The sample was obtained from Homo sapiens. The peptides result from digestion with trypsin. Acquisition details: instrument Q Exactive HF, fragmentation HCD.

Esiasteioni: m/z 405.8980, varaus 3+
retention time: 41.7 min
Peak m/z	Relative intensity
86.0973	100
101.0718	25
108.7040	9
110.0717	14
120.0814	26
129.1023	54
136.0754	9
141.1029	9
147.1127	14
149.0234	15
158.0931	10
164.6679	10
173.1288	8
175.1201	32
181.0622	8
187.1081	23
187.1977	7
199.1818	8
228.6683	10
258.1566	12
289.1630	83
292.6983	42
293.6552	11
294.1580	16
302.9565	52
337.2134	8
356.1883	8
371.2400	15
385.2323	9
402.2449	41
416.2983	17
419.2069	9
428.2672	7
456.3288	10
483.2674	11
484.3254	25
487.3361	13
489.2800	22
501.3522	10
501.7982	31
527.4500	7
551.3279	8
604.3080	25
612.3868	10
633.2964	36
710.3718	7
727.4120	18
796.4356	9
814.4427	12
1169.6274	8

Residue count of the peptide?
Number of residues: 11.

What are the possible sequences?
TRILQDSLGGR (confident)

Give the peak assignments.
imm. L/I = 86.0973; imm. Q = 101.0718; y1-NH3 = 158.0931; y1 = 175.1201; b2 = 258.1566; y3 = 289.1630; y6-H2O++ = 293.6552; b3 = 371.2400; y4 = 402.2449; a4 = 456.3288; b4 = 484.3254; y5 = 489.2800; y6 = 604.3080; b5 = 612.3868; b6 = 727.4120; b7-H2O = 796.4356; b7 = 814.4427

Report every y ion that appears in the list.
y1, y3, y4, y5 and y6.